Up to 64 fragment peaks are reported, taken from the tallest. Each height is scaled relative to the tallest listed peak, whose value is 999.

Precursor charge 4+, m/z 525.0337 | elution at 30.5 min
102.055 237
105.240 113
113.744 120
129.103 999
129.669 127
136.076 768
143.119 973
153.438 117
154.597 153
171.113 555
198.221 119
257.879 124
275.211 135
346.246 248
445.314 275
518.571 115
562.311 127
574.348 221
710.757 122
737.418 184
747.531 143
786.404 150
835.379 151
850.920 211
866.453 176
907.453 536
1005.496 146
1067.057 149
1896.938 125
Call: IGILEGEKYDLEYEVAKK
Match confidence: 0.99
Formula: C96H153N21O31 | Calculated mass: 2096.1041 Da | Precursor error: +0.7 ppm | Matched intensity: 74% | Bond coverage: 10 of 17 | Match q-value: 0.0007 | From protein: Troponin I (ANN_01901, A0ABQ8TUT6) | Observed mass: 2096.106 Da | Residues whose order the peaks leave open: I1-G2, G6-L11
Annotated peaks:
102.055 237 imm E
105.240 113 ?
113.744 120 ?
129.103 999 y1-H2O
129.669 127 ?
136.076 768 imm Y
143.119 973 a2
153.438 117 ?
154.597 153 ?
171.113 555 b2
198.221 119 ?
257.879 124 ?
275.211 135 y2
346.246 248 y3
445.314 275 y4
518.571 115 ?
562.311 127 ?
574.348 221 y5
710.757 122 ?
737.418 184 y6
747.531 143 ?
786.404 150 y13^2+
835.379 151 ?
850.920 211 y14^2+
866.453 176 y7
907.453 536 y15^2+
1005.496 146 ?
1067.057 149 ?
1896.938 125 ?

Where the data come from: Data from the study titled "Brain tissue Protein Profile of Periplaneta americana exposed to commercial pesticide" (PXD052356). The sample under study is from Periplaneta americana. Recorded for this sample: material: brain tissue; treatment: commercial pesticide (Laxman Rekha). Cleavage enzyme: trypsin. Instrument used: Q Exactive. Fragmentation used: HCD.